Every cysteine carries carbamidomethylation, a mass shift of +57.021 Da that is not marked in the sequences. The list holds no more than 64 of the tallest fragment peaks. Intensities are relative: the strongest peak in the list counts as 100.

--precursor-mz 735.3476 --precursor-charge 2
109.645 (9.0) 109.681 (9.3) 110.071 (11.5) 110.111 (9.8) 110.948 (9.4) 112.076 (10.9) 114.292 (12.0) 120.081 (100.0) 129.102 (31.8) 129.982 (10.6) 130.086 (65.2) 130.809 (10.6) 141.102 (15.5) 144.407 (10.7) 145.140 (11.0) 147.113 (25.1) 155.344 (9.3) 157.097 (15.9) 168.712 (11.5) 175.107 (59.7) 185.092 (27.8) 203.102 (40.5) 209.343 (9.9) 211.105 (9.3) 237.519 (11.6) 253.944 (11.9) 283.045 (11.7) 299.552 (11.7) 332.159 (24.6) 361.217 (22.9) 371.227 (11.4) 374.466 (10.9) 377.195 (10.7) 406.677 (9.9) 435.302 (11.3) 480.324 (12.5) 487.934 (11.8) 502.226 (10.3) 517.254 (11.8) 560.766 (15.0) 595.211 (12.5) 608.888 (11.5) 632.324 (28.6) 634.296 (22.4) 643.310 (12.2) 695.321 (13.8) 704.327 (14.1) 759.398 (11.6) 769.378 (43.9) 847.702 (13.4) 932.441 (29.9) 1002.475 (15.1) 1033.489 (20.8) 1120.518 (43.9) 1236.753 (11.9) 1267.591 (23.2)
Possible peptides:
- TTFSTYHDEQLK (very high)
Mods: none; Elemental formula: C65H96N16O23; Monoisotopic mass: 1468.6834 Da; Error: -1.9 ppm; Bonds covered: 7 of 11; Source protein: Phytanoyl-CoA dioxygenase domain-containing protein 1 (PHYHD1, A0A671W6S3); Residues: 65-76; Protein's organism: Sparus aurata
Interpreted peaks: 110.07 immonium H; 120.08 immonium F; 129.10 y1-H2O; 130.09 y1-NH3; 147.11 y1; 175.11 a2; 185.09 b2-H2O; 203.10 b2; 332.16 b3-H2O; 371.23 y3-NH3; 517.25 y8++; 560.77 y9++; 632.32 y5; 634.30 y10++; 769.38 y6; 932.44 y7; 1033.49 y8; 1120.52 y9; 1267.59 y10

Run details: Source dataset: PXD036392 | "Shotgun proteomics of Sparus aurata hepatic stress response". Origin (species): Sparus aurata. The sample: material: liver; trial: overcrowding; time: 54 days. Cleavage enzyme: trypsin. Data acquired on Q Exactive.